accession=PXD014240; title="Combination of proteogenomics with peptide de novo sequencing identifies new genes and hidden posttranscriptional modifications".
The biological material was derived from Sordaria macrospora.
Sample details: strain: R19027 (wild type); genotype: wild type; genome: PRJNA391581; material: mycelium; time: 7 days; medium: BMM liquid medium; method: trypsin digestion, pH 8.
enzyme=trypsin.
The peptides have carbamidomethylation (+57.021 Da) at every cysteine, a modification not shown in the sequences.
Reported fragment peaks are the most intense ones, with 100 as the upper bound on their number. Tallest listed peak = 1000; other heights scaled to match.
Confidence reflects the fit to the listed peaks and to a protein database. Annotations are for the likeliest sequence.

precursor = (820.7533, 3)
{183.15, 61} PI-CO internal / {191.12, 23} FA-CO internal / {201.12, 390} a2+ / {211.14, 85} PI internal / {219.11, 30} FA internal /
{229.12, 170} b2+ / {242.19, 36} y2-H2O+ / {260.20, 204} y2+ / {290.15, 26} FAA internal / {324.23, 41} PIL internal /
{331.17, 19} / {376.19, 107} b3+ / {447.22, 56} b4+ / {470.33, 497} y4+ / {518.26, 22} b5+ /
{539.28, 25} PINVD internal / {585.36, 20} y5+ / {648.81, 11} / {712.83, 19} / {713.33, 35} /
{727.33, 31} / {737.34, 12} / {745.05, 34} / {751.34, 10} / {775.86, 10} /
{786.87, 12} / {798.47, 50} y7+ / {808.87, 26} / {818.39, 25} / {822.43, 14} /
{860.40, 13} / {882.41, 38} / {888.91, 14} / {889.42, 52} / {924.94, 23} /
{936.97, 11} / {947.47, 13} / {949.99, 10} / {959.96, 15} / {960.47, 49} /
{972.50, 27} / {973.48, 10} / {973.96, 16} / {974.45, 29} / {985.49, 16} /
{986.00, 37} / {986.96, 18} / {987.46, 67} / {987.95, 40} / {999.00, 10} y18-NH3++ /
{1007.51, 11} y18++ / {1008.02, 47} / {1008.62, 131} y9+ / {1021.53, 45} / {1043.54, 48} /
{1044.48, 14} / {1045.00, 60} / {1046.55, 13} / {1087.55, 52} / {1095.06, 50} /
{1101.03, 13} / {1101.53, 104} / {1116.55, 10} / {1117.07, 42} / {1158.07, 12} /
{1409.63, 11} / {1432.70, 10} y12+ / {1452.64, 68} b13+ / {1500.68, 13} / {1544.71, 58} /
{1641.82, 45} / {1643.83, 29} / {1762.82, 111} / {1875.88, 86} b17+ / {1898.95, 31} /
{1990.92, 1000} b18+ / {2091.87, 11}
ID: DIFAAAQTPIAWEPINVDPILK with a calcium ion in place of two protons (+37.947 Da) (unlocalised) [good, 90%]
Protein: Isocitrate dehydrogenase [NAD] subunit 2, mitochondrial (SMACR_00855, A0A8S9A8N9)
Location: 69-90
Species: Sordaria macrospora